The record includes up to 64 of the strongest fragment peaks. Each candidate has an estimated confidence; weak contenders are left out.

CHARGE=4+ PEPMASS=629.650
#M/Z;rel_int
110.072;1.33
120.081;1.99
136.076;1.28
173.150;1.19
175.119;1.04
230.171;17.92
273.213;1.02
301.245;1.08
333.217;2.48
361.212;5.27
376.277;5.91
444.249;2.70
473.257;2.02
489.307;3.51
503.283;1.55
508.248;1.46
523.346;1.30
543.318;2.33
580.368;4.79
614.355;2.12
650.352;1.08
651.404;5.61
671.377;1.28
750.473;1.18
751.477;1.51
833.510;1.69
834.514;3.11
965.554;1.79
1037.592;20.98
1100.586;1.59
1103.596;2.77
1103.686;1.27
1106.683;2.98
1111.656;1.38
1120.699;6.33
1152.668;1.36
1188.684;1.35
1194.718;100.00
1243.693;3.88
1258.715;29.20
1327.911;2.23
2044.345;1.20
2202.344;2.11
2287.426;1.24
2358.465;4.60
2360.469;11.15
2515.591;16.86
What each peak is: y1 at 376.277 | y8 at 1327.911 | b2 at 473.257 | b6 at 1188.684 | p at 2515.591 | tag ion at 230.171
Leading candidate: (+229.16)-QDVQMK(+229.16)PVK(+229.16)SVLVK(+229.16) (confidence 0.60)

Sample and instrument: Organism of origin: Homo sapiens. Conditions of this sample: strain: iPSC line with NKX2-1 GFP and SFTPC tdTomato reporters; material: iPSC-derived alveolar epithelial type 2 cells; genotype: doxycycline-inducible KRAS G12D in AAVS1; extract: whole proteome; tmt mix: doxycycline vs vehicle. Protein digestion was performed with trypsin. The instrument used was Q Exactive HF-X. Where isotope peaks gave a fragment's charge, it was converted to its singly charged m/z.